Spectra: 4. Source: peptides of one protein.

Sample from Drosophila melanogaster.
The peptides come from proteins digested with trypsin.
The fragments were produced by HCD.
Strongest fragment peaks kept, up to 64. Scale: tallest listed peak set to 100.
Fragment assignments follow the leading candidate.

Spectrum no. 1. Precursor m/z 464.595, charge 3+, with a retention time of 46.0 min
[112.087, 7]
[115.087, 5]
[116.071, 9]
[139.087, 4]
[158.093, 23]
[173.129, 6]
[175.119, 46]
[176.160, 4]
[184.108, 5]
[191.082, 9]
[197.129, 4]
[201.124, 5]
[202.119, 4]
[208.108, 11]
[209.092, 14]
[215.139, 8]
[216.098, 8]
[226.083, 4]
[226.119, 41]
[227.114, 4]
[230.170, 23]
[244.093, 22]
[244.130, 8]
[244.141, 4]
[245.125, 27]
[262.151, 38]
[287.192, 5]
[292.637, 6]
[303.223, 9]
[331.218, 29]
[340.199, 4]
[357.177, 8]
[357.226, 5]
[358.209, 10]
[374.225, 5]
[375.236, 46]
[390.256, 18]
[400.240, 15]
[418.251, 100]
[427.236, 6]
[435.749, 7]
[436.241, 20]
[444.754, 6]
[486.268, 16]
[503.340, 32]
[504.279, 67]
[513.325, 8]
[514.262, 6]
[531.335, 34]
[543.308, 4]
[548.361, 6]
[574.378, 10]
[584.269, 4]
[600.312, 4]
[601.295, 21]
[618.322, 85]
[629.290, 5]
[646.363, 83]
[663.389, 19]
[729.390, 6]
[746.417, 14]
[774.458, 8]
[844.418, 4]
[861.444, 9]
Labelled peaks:
mz,ion
175.12,y1 +R
262.15,y2 +S
375.24,y3 +L
504.28,y4 +E
618.32,y5 +N
774.46,b5
444.75,b6++ +N
158.09,y1-NH3
244.14,y2-H2O
245.13,y2-NH3
357.23,y3-H2O
358.21,y3-NH3
486.27,y4-H2O
244.13,y4-NH3++
600.31,y5-H2O
601.30,y5-NH3
435.75,b6-H2O++
436.24,b6-NH3++
173.13,internal SL-CO
201.12,internal SL
216.10,internal NE-CO
226.08,internal NE-H2O
244.09,internal NE
357.18,internal NEL
112.09,R-NH3 immonium
230.17,cleaved tag
Peptide candidates:
#1 TSLDK[+229.1629]NELSR [98%]

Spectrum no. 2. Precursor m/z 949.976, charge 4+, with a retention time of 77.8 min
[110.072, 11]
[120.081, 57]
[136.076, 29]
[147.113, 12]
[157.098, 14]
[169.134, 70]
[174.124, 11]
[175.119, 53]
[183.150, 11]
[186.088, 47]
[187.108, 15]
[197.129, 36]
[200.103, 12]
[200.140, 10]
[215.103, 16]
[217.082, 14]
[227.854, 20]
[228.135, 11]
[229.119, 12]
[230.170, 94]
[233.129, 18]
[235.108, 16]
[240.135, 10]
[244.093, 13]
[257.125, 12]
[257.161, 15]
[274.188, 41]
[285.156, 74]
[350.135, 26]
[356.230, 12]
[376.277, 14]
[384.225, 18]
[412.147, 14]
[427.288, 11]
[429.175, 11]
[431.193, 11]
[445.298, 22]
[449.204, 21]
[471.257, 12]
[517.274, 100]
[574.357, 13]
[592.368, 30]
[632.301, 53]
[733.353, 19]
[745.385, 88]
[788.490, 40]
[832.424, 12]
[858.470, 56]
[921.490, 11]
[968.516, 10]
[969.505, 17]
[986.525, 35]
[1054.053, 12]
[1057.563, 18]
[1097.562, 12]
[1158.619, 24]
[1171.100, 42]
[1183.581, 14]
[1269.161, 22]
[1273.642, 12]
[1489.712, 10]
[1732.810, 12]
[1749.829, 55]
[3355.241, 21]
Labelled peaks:
mz,ion
175.12,y1 +R
274.19,y2 +V
517.27,y4 +NE
632.30,y5 +D
745.39,y6 +I
858.47,y7 +L
986.53,y8 +Q
1057.56,y9 +A
1158.62,y10 +T
1273.64,y11 +D
1489.71,y13 +SE
1749.83,y15 +PY
1054.05,y16++ +K[+229.1629]
1097.56,y17++ +S
1171.10,y18++ +F
1269.16,y20++ +PV
157.10,b2 +VG
285.16,b3 +Q
384.23,b4 +V
471.26,b5 +S
733.35,b7 +FD
832.42,b8 +V
968.52,y8-H2O
969.51,y8-NH3
1732.81,y15-NH3
257.16,a3
356.23,a4
169.13,internal PV-CO
186.09,internal GQ
187.11,internal VS
197.13,internal PV
200.10,internal QA
200.14,internal QV-CO
215.10,internal DV
217.08,internal SE
228.14,internal QV
229.12,internal ID
235.11,internal SF
244.09,internal NE
257.13,internal GQA
350.14,internal SFD
427.29,internal SK[+229.1629]-H2O
445.30,internal SK[+229.1629]
449.20,internal VSFD
574.36,internal FSK[+229.1629]-H2O
592.37,internal FSK[+229.1629]
788.49,internal PVFSK[+229.1629]
120.08,F immonium
136.08,Y immonium
230.17,cleaved tag
Peptide candidates:
#1 VGQVSFDVGQAGDPVFSK[+229.1629]PYSEDTAQLIDNEVR [99%]

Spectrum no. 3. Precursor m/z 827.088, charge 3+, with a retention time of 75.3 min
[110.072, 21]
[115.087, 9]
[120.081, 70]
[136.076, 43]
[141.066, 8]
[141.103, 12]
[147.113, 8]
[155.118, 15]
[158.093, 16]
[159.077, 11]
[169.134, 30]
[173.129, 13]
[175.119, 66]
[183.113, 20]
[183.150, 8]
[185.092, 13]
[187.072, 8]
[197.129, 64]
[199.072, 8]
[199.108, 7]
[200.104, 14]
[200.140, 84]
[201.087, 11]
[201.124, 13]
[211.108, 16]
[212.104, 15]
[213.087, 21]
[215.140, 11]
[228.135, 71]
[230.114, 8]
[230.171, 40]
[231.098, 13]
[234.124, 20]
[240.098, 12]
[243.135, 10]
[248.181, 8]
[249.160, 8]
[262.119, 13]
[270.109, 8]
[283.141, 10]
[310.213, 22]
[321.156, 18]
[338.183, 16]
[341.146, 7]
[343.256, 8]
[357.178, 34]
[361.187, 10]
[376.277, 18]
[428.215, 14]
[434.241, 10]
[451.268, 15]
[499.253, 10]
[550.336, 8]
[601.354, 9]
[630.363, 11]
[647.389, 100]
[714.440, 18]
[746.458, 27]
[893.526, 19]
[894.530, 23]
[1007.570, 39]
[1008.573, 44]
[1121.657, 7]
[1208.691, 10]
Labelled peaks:
mz,ion
175.12,y1 +R
338.18,y2 +Y
451.27,y3 +I
550.34,y4 +V
647.39,y5 +P
746.46,y6 +V
893.53,y7 +F
1007.57,y8 +N
228.14,b2 +NL
357.18,b3 +E
428.22,b4 +A
499.25,b5 +A
158.09,y1-NH3
321.16,y2-NH3
434.24,y3-NH3
630.36,y5-NH3
211.11,b2-NH3
200.14,a2
141.07,internal GT-H2O
159.08,internal GT
169.13,internal VP-CO
173.13,internal SI-CO
183.11,internal SI-H2O
197.13,internal VP
200.10,internal AQ
201.09,internal EA
201.12,internal SI
212.10,internal QT-H2O
213.09,internal TE-H2O
215.14,internal LE-CO
230.11,internal QT
231.10,internal TE
234.12,internal NF-CO
243.14,internal LE
262.12,internal NF
310.21,internal PVI
361.19,internal NFV
120.08,F immonium
136.08,Y immonium
1008.57,y8 isotope
Peptide candidates:
#1 NLEAAQTEQGTESINFVPVIYR [99%]

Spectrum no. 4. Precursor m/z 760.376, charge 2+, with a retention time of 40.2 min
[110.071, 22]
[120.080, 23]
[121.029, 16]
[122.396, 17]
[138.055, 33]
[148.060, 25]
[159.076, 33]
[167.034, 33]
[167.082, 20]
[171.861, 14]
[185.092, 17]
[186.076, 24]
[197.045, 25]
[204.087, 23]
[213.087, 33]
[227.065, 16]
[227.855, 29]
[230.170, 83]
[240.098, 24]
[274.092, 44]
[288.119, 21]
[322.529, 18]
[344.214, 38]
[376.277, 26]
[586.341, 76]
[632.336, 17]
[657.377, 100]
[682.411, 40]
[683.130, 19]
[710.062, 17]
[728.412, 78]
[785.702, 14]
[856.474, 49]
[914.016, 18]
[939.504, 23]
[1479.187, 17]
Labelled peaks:
mz,ion
148.06,y1 +E
344.21,b1 +[+229.1629]-N
586.34,b3 +LE
657.38,b4 +A
728.41,b5 +A
856.47,b6 +Q
288.12,y3-H2O
939.50,b7-H2O
230.17,cleaved tag
Peptide candidates:
#1 [+229.1629]-NLEAAQTEQGTE [99%]

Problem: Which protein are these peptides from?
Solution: AFG3 like matrix AAA peptidase subunit 2, isoform A (Afg3l2, Q8T4G5).

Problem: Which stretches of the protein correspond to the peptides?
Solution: NLEAAQTEQGTE (242-253), NLEAAQTEQGTESINFVPVIYR (242-263), TSLDKNELSR (516-525), VGQVSFDVGQAGDPVFSKPYSEDTAQLIDNEVR (688-720).

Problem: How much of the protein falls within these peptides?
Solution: The covered part amounts to 65 of 826 residues (8%).